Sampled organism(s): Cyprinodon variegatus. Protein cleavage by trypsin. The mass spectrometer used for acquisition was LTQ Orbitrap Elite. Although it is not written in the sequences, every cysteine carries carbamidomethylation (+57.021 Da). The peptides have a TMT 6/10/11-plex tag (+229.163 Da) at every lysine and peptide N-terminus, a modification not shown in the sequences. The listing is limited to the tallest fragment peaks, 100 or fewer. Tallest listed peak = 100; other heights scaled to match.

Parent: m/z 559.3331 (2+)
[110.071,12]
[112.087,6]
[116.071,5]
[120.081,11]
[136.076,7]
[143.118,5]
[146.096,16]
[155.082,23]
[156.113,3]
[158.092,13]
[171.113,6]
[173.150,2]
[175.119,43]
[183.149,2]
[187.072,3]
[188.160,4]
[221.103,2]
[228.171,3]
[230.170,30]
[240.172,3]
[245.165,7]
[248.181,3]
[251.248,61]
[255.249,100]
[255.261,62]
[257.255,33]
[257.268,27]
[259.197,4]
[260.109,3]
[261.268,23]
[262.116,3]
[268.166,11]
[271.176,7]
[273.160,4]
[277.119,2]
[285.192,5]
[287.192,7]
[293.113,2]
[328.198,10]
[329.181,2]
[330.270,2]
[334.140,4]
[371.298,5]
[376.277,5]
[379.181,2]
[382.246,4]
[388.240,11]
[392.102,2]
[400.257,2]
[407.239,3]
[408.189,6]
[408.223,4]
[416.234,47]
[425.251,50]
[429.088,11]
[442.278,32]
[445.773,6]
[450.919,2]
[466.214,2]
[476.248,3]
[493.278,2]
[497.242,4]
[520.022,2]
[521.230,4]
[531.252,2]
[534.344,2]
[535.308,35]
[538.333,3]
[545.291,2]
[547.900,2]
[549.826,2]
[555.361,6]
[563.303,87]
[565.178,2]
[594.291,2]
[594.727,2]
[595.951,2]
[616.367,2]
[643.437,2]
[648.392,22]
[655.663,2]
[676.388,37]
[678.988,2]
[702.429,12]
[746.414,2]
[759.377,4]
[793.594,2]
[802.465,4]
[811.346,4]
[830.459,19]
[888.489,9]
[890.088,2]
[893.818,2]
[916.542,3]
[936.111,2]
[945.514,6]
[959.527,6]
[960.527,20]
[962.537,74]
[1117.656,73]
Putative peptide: GEFIPGLR
Reliability: very high
Close rivals: none
Mods: only the fixed ones | Monoisotopic mass: 1116.6494 Da | Error: +2.0 ppm | Backbone bonds with an ion: 6 of 7 | Neutral mass: 1116.652 Da | Order not shown by the fragments: P5-G6
Interpreted peaks: 112.087 is imm(R-NH3), 120.081 is imm(F), 158.092 is y(1)-NH3, 175.119 is y(1), 230.170 is intact tag, 259.197 is a(1), 268.166 is int(IPG), 271.176 is y(2)-NH3, 287.192 is b(1), 328.198 is y(3)-NH3, 388.240 is a(2), 407.239 is y(7)-H2O++, 416.234 is b(2), 425.251 is y(4)-NH3, 442.278 is y(4), 535.308 is a(3), 538.333 is y(5)-NH3, 545.291 is b(3)-H2O, 555.361 is y(5), 563.303 is b(3), 648.392 is a(4), 676.388 is b(4), 702.429 is y(6), 802.465 is a(6), 830.459 is b(6), 1117.656 is precursor